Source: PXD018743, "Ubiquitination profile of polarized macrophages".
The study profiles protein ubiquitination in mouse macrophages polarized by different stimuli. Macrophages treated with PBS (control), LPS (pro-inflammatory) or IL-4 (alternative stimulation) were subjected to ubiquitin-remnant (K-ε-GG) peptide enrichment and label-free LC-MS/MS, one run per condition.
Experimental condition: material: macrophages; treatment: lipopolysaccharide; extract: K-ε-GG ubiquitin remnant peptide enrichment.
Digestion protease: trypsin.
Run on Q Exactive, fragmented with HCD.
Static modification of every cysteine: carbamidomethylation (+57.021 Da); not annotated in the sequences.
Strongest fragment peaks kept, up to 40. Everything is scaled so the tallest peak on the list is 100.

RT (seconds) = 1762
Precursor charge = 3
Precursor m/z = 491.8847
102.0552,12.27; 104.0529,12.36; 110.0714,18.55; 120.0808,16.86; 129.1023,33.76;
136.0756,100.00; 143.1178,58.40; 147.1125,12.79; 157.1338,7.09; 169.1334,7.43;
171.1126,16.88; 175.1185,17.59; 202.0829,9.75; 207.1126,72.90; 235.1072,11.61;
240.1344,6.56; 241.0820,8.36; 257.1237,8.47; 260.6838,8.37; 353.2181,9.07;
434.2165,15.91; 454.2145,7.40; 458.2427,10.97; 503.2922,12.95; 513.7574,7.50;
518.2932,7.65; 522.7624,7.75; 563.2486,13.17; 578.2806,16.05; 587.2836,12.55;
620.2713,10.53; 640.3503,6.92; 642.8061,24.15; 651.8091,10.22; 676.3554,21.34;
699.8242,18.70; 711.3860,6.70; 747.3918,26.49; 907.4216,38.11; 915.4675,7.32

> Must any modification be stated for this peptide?
Yes, record a diglycine remnant of ubiquitin on K9.

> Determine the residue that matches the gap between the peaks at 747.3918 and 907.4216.
They sit 160.0298 apart, and that matches cysteine (C) with carbamidomethylation (residue mass 160.0306).

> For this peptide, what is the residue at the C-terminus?
Arginine [R].

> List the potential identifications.
AYGGSMCAK[+114.0429]CVR
Match confidence: 99%
Close rivals: none

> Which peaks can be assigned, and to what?
y1	175.1185
y3	434.2165
y4	676.3554
y5	747.3918
y6	907.4216
y6++	454.2145
y8++	563.2486
y10++	620.2713
b2	235.1072
a2	207.1126
int(GGS)	202.0829
immonium M	104.0529
immonium Y	136.0756